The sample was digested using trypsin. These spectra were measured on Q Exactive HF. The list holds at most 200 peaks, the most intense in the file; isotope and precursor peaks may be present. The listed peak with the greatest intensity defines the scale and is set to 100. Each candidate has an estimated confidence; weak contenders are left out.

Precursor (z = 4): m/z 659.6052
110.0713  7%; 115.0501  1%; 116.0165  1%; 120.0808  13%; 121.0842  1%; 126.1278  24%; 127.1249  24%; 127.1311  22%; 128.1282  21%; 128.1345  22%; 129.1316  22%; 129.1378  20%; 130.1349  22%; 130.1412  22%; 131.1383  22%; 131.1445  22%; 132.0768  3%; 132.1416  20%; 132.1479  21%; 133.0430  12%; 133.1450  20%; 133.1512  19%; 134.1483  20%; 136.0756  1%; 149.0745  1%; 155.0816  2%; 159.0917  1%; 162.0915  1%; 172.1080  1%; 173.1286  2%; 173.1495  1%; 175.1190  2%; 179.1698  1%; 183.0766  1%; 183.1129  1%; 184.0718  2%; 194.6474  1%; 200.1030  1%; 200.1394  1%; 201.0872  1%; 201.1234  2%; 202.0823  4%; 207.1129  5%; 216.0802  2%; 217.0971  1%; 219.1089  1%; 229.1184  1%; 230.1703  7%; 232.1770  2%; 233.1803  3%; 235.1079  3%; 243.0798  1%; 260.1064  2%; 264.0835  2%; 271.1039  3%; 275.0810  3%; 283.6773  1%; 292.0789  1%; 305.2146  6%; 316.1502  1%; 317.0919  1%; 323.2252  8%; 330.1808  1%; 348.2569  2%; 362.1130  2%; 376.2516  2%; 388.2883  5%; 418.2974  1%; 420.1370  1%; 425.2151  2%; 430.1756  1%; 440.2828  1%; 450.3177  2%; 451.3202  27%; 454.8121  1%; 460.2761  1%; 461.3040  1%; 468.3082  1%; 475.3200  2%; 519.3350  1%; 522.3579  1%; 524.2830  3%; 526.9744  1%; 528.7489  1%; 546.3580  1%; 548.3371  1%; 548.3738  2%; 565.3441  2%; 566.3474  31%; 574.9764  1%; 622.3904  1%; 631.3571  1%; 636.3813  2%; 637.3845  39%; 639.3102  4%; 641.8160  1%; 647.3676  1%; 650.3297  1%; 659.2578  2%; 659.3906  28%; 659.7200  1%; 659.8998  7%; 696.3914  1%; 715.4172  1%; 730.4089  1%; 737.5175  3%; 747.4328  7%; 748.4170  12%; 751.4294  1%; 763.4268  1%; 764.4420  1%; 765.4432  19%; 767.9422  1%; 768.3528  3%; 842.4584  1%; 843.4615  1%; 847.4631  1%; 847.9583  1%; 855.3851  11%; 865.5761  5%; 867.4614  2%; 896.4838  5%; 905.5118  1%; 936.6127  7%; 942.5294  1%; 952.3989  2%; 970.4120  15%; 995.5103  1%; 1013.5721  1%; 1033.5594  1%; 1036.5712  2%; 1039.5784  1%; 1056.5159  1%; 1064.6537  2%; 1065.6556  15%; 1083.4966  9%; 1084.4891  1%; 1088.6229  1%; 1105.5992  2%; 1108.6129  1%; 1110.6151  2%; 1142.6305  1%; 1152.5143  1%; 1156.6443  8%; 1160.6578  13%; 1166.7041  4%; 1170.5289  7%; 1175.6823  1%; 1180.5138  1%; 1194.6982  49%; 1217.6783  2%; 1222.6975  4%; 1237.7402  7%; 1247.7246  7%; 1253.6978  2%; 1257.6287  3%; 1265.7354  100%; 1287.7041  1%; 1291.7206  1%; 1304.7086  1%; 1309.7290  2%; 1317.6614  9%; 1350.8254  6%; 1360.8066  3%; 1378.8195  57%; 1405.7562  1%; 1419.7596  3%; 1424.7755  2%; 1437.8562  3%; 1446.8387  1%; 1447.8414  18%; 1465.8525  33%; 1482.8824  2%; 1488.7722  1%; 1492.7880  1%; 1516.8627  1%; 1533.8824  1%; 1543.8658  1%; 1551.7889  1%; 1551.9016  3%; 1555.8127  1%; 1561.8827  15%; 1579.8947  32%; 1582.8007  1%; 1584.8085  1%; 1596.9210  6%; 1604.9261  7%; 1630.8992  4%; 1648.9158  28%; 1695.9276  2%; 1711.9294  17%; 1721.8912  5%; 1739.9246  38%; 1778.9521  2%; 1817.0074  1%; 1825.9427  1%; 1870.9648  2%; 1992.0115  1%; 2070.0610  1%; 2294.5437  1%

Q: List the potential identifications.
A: (tmtpro)-K(tmtpro)QAEEALSNC(cam)MQADK(tmtpro), 99%

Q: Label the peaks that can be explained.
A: y1 = 451.3202; y2 = 566.3474; y2++ = 283.6773; y3 = 637.3845; y4 = 765.4432; y5 = 896.4838; y6 = 1056.5159; b1 = 737.5175; b2 = 865.5761; b3 = 936.6127; b4 = 1065.6556; b5 = 1194.6982; b6 = 1265.7354; b7 = 1378.8195; b8 = 1465.8525; b9 = 1579.8947; b10 = 1739.9246; b11 = 1870.9648; b13 = 2070.0610; y2-H2O = 548.3371; y4-H2O = 747.4328; y4-NH3 = 748.4170; b6-H2O = 1247.7246; b7-H2O = 1360.8066; b8-H2O = 1447.8414; b9-H2O = 1561.8827; a5 = 1166.7041; a6 = 1237.7402; a7 = 1350.8254; a8 = 1437.8562; a9 = 1551.9016; a10 = 1711.9294; internal QA-CO = 172.1080; internal LS-CO = 173.1286; internal AE-H2O = 183.0766; internal LS-H2O = 183.1129; internal SN-H2O = 184.0718; internal QA = 200.1030; internal AE = 201.0872; internal LS = 201.1234; internal SN = 202.0823; internal MQ = 260.1064; internal C(cam)M-CO = 264.0835; internal NC(cam) = 275.0810; internal C(cam)M = 292.0789; internal SNC(cam) = 362.1130; internal C(cam)MQ = 420.1370; C(cam) immonium = 133.0430; cleaved tag = 305.2146; reporter = 126.1278; reporter = 127.1249; reporter = 127.1311; reporter = 128.1282; reporter = 128.1345; reporter = 129.1316; reporter = 129.1378; reporter = 130.1349; reporter = 130.1412; reporter = 131.1383; reporter = 131.1445; reporter = 132.1416; reporter = 132.1479; reporter = 133.1450; reporter = 133.1512; reporter = 134.1483

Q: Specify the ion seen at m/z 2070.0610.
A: The peak at m/z 2070.0610 is assigned to b13, which represents the first 13 residues (KQAEEALSNCMQA), charge 1+.